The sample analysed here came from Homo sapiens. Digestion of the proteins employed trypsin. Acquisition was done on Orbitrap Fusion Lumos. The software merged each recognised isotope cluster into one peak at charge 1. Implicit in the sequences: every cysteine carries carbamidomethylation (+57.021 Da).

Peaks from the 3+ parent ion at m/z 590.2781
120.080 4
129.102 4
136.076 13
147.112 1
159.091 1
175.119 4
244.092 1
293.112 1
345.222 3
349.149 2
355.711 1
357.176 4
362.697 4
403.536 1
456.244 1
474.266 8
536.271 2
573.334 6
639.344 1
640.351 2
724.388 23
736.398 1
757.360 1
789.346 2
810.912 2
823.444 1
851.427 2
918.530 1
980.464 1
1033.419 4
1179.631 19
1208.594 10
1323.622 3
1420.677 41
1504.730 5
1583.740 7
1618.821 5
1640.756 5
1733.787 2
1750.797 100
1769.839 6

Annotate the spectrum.
imm(F) = 120.080, imm(Y) = 136.076, y1+ = 175.119, b3+ = 349.149, y8++ = 536.271, b13-NH3++ = 789.346, y9+ = 1208.594, y10+ = 1323.622, y11+ = 1420.677, y12+ = 1583.740, y13+ = 1640.756

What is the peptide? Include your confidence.
QGYPDHMVFSEFRR, probability 0.99

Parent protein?
Unconventional myosin-XVIIIa (MYO18A, Q92614), residues 1110 to 1123.

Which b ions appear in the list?
b3.

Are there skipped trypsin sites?
1, after R13.